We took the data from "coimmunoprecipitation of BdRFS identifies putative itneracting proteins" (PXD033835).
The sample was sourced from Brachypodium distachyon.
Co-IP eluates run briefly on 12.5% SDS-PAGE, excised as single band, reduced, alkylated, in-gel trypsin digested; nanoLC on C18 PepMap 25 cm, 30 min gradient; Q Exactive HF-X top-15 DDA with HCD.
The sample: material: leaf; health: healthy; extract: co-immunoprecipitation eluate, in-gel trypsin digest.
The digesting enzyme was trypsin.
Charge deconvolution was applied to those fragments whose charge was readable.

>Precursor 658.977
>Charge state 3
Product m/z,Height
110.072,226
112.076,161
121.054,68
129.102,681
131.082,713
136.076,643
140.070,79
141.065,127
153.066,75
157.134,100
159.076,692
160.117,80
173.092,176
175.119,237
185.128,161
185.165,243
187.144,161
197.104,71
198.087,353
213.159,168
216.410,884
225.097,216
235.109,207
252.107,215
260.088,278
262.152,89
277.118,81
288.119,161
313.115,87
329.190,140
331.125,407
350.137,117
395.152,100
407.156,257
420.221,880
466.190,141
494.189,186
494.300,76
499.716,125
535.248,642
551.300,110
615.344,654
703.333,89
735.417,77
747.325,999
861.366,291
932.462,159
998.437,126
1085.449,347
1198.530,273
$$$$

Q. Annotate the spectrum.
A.
imm H	110.072
a2	131.082
imm Y	136.076
b2-H2O	141.065
int. AI-CO	157.134
b2	159.076
y1	175.119
int. AI	185.128
int. IV-CO	185.165
int. SH-CO	197.104
b3-H2O	198.087
int. IV	213.159
int. SH	225.097
int. YA	235.109
int. HN	252.107
int. SGD	260.088
y2	262.152
b4-H2O	313.115
b4	331.125
int. DYA	350.137
int. GDYA	407.156
y4	420.221
a5	466.190
b5	494.189
y9 2+	499.716
y5	535.248
y7	747.325
y8	861.366
y9	998.437
y10	1085.449
y11	1198.530

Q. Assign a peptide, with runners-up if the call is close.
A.
#1 ASGDYAIVISHNPDN[+0.9840]GTSR | 99%

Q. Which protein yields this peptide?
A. Uncharacterized protein (LOC100835896, I1IHC0), residues 129 to 147.